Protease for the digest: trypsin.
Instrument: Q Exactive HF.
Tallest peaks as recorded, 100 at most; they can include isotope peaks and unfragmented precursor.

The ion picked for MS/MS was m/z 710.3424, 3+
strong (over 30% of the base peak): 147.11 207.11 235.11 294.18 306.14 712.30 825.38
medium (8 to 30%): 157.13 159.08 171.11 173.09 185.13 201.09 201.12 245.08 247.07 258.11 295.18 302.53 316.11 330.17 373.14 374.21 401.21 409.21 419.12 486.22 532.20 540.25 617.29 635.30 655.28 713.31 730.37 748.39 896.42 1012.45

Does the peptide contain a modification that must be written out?
No, none.

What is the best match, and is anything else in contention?
YAALTDILGAEDALGDMDFK
Estimated probability: 0.99

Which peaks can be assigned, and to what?
147.11 y1 | 157.13 int AL-CO | 171.11 int LG | 173.09 int AE-CO | 185.13 int AL | 201.09 int AE | 207.11 a2 | 235.11 b2 | 245.08 int ED | 247.07 int DM | 258.11 int GAE | 294.18 y2 | 295.18 y2 isotope | 306.14 b3 | 316.11 int AED | 330.17 int LTD | 373.14 int GAED | 401.21 int ALTD | 409.21 y3 | 419.12 int GDMD | 540.25 y4 | 617.29 b6-H2O | 635.30 b6 | 655.28 y5 | 712.30 y6 | 713.31 y6 isotope | 730.37 b7-H2O | 748.39 b7 | 825.38 y7 | 896.42 y8

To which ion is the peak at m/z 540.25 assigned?
The signal at m/z 540.25 corresponds to y4, namely the last 4 residues (MDFK), charge 1+.

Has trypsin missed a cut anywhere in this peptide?
None were missed.